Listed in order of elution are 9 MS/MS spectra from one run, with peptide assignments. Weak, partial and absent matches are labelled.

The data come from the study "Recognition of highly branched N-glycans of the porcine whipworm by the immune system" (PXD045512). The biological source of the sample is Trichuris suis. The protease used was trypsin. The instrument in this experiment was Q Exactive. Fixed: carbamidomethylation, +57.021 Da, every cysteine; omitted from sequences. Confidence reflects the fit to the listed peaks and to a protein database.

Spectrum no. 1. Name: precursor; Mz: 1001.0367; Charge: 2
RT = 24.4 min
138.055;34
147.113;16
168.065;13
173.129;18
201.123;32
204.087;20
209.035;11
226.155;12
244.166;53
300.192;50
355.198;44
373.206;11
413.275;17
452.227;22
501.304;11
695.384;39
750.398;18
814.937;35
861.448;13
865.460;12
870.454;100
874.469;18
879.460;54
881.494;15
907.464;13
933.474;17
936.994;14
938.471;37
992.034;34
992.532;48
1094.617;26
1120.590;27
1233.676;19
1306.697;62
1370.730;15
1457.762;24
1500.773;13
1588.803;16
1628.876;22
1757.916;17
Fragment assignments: 147.113 is y1 +K; 244.166 is y2 +P; 373.206 is y3 +E; 501.304 is y4 +K; 695.384 is y6 +GH; 907.464 is y8 +PD; 1120.590 is y10 +GR; 1233.676 is y11 +L; 1370.730 is y12 +H; 1457.762 is y13 +S; 1588.803 is y14 +M; 201.123 is b2 +SL; 300.192 is b3 +V; 413.275 is b4 +L; 881.494 is b8; 1094.617 is b10 +GR; 1306.697 is b12 +PD; 1500.773 is b14 +GH; 1628.876 is b15 +K; 814.937 is b15++; 1757.916 is b16 +E; 879.460 is b16++; 226.155 is y2-H2O; 355.198 is y3-H2O; 750.398 is b7-H2O; 870.454 is b16-H2O++; 173.129 is a2; 992.034 is p-H2O++; 992.532 is p-NH3++; 452.227 is int. GHKE
Likeliest peptide: SLVLMSHLGRPDGHKEPK
Confidence in the match: 99%

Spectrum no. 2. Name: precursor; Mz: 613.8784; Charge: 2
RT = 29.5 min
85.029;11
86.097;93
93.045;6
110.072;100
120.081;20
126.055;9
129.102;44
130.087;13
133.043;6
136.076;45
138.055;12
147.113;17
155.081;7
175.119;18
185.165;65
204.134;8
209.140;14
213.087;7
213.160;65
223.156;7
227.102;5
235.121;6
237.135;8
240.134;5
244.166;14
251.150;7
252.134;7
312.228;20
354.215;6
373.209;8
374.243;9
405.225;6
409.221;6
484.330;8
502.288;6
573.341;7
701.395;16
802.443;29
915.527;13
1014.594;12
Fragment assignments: 147.113 is y1 +K; 204.134 is y2 +G; 374.243 is y4 +GI; 573.341 is y6 +AQ; 701.395 is y8 +GA; 802.443 is y9 +T; 915.527 is y10 +I; 1014.594 is y11 +V; 213.160 is b2 +VI; 312.228 is b3 +V; 129.102 is y1-H2O; 130.087 is y1-NH3; 185.165 is a2; 86.097 is Imm-L/I
Likeliest peptide: VIVITGAAQGIGK
Confidence in the match: 99%

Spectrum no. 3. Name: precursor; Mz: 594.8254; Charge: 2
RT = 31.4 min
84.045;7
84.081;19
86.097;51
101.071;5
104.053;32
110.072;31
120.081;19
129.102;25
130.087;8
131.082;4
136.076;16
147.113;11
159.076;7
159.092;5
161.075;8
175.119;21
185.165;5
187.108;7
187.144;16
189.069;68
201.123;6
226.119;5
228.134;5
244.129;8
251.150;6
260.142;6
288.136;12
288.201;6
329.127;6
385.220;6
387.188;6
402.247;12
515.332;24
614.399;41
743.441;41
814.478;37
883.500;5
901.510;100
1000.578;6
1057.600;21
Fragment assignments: 175.119 is y1 +R; 288.201 is y2 +L; 402.247 is y3 +N; 515.332 is y4 +I; 614.399 is y5 +V; 743.441 is y6 +E; 814.478 is y7 +A; 901.510 is y8 +S; 1000.578 is y9 +V; 1057.600 is y10 +G; 189.069 is b2 +MG; 288.136 is b3 +V; 385.220 is y3-NH3; 883.500 is y8-H2O; 161.075 is a2; 260.142 is a3; 131.082 is int. SA-CO; 159.076 is int. SA; 187.108 is int. VS; 226.119 is int. GVS-H2O; 228.134 is int. IN; 244.129 is int. GVS; 387.188 is int. VSAE; 84.045 is Imm-E-H2O; 86.097 is Imm-L/I; 104.053 is Imm-M
Likeliest peptide: MGVSAEVINLR
Confidence in the match: 99%

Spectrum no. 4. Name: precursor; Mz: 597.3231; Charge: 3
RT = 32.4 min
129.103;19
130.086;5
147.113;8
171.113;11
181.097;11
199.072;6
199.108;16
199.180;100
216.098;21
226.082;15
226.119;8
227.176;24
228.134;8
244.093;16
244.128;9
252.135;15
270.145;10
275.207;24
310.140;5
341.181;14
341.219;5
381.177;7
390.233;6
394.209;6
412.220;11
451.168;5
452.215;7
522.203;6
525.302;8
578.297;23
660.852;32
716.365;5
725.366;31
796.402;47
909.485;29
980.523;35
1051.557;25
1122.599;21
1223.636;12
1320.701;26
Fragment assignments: 147.113 is y1 +K; 275.207 is y2 +K; 390.233 is y3 +D; 578.297 is y5 +GM; 725.366 is y6 +F; 796.402 is y7 +A; 909.485 is y8 +I; 980.523 is y9 +A; 1051.557 is y10 +A; 1122.599 is y11 +A; 1223.636 is y12 +T; 1320.701 is y13 +P; 660.852 is y13++; 227.176 is b2 +II; 341.219 is b3 +N; 129.103 is y1-H2O; 130.086 is y1-NH3; 252.135 is y4-H2O++; 716.365 is y14-H2O++; 199.180 is a2; 171.113 is int. PT-CO; 181.097 is int. PT-H2O; 199.108 is int. PT; 216.098 is int. NE-CO; 226.082 is int. NE-H2O; 228.134 is int. IN; 244.093 is int. NE; 244.128 is int. DK; 270.145 is int. PTA; 341.181 is int. PTAA; 412.220 is int. PTAAA; 451.168 is int. FGMD; 525.302 is int. PTAAAI
Likeliest peptide: IINEPTAAAIAFGMDKK
Confidence in the match: 99%

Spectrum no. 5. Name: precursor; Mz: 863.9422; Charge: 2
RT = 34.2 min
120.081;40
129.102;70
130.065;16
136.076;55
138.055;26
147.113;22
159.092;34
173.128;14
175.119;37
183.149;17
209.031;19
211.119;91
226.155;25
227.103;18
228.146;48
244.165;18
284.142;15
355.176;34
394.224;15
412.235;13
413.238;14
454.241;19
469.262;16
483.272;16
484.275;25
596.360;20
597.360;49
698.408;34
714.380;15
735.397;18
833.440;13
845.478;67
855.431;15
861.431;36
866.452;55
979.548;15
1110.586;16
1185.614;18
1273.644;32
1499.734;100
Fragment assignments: 175.119 is y1 +R; 866.452 is y7; 979.548 is y8 +L; 1110.586 is y9 +M; 1273.644 is y10 +Y; 1499.734 is y12 +PE; 228.146 is b2 +AR; 454.241 is b4 +PE; 861.431 is b7 +YML; 1185.614 is b10 +PIN; 211.119 is b2-NH3; 833.440 is a7; 855.431 is p-NH3++; 227.103 is int. PE; 120.081 is Imm-F; 136.076 is Imm-Y
Likeliest peptide: ARPEYMLPINFYGR
Confidence in the match: 99%

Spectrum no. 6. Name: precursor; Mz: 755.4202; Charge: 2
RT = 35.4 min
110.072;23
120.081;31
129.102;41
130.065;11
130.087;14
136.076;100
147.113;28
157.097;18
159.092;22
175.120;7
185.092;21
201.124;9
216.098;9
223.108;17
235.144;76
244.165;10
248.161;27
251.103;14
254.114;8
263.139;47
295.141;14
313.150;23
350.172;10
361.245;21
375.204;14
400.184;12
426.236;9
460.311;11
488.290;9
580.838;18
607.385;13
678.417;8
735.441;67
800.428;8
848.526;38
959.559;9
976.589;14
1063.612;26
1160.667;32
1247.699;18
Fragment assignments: 147.113 is y1 +K; 248.161 is y2 +T; 361.245 is y3 +L; 460.311 is y4 +V; 607.385 is y5 +F; 678.417 is y6 +A; 735.441 is y7 +G; 848.526 is y8 +I; 976.589 is y9 +Q; 1063.612 is y10 +S; 1160.667 is y11 +P; 580.838 is y11++; 1247.699 is y12 +S; 263.139 is b2 +VY; 350.172 is b3 +S; 129.102 is y1-H2O; 130.087 is y1-NH3; 959.559 is y9-NH3; 235.144 is a2; 157.097 is int. SP-CO; 185.092 is int. SP; 216.098 is int. SQ; 223.108 is int. YS-CO; 251.103 is int. YS; 295.141 is int. PSQ-H2O; 313.150 is int. PSQ; 375.204 is int. GAFV; 400.184 is int. SPSQ; 426.236 is int. PSQI; 120.081 is Imm-F; 136.076 is Imm-Y
Likeliest peptide: VYSPSQIGAFVLTK
Confidence in the match: 99%

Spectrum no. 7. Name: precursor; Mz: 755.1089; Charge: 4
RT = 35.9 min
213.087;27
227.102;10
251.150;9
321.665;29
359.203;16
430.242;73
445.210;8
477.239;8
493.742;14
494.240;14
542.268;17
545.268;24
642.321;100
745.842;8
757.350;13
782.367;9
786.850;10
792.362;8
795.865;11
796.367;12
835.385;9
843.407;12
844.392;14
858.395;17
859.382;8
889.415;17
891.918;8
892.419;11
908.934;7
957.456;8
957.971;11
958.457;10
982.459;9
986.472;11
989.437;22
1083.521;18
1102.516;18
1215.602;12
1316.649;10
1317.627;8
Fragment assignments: 359.203 is y3 +PSR; 430.242 is y4 +A; 545.268 is y5 +D; 642.321 is y6 +P; 321.665 is y6++; 757.350 is y7 +D; 858.395 is y8 +T; 989.437 is y9 +M; 1102.516 is y10 +I; 1215.602 is y11 +L; 1316.649 is y12 +T; 213.087 is b2 +DP; 227.102 is int. PE; 251.150 is int. IH
Likeliest peptide: DPPEIHWEADSSSLHTLIMTDPDAPSR
Confidence in the match: 90%

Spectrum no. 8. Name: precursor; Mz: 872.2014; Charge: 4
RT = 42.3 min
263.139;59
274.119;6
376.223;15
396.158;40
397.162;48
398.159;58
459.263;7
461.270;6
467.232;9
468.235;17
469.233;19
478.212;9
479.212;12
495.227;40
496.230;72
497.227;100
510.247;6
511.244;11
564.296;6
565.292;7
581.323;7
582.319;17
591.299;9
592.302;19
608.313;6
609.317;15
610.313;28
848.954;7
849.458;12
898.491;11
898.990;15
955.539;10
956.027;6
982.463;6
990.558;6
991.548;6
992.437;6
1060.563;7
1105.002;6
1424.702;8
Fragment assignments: 1060.563 is y9; 1424.702 is y13
Likeliest peptide: IVAADLAGVTAPAAAAAPVSAMAAGGSYTDLEISNIR
Confidence in the match: 60%

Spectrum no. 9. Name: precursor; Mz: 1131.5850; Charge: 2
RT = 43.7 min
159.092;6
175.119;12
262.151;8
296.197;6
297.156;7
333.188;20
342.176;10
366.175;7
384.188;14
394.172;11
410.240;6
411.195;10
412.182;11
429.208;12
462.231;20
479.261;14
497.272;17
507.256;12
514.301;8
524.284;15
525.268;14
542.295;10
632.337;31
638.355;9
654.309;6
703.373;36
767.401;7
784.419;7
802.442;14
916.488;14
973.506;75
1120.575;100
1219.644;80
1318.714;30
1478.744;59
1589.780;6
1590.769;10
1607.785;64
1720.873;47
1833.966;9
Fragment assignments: 175.119 is y1 +R; 262.151 is y2 +S; 333.188 is y3 +A; 462.231 is y4 +E; 632.337 is y6 +GL; 703.373 is y7 +A; 802.442 is y8 +V; 916.488 is y9 +N; 973.506 is y10 +G; 1120.575 is y11 +F; 1219.644 is y12 +V; 1318.714 is y13 +V; 1478.744 is y14 +C; 1607.785 is y15 +E; 1720.873 is y16 +L; 1833.966 is y17 +L; 342.176 is b4; 429.208 is b5 +S; 542.295 is b6 +L; 784.419 is b8 +LE; 1589.780 is y15-H2O; 1590.769 is y15-NH3; 411.195 is b5-H2O; 412.182 is b5-NH3; 524.284 is b6-H2O; 525.268 is b6-NH3; 638.355 is b7-NH3; 767.401 is b8-NH3; 514.301 is a6
Likeliest peptide: LGGNSLLECVVFGNVAGLEASR
Confidence in the match: 99%